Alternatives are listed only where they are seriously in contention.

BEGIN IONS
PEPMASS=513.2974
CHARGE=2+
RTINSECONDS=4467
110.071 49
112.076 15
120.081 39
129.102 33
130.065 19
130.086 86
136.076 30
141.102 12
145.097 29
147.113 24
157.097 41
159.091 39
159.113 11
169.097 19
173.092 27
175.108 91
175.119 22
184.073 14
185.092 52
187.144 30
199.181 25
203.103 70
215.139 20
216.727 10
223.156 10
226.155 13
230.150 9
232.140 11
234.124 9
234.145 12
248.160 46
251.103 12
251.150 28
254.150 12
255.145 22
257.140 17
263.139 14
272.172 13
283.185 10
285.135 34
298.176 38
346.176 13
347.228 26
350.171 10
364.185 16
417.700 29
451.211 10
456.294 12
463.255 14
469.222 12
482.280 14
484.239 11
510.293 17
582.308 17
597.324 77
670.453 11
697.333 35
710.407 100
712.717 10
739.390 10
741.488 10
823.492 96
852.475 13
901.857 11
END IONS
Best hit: TTLLSYVTK [0.99]
Chemical formula: C47H80N10O15; Share of listed intensity explained: 55%; Backbone bonds with an ion: 7 of 8; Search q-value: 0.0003; Precursor neutral mass: 1024.580 Da; Residues whose order the peaks leave open: none
Peak identities:
710.407: y6
823.492: y7
175.108: a2
130.086: y1-17
597.324: y5
203.103: b2
185.092: b2-18
248.160: y2
298.176: b3-18
129.102: y1-18
136.076: imm. Y
187.144: TL-28 internal
347.228: y3
147.113: y1
215.139: TL internal
510.293: y4
364.185: LSY internal
463.255: LSYV internal
263.139: YV internal
346.176: LSY-18 internal
251.103: SY internal
350.171: SYV internal
230.150: y2-18

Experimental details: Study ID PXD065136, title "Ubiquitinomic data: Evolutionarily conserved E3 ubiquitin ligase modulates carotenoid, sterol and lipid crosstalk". Taxonomy: Phaffia rhodozyma. Proteins were extracted from 12 h cultures in urea buffer, alkylated with iodoacetamide, digested with trypsin and desalted on C18. K-ε-GG peptides were enriched by antibody. Analysis used nanoLC C18 on a Q Exactive HF-X in positive mode, DDA top20 with HCD. Proteins were proteolysed with trypsin. The fragmentation method was HCD, and the measurements were made on Q Exactive HF-X.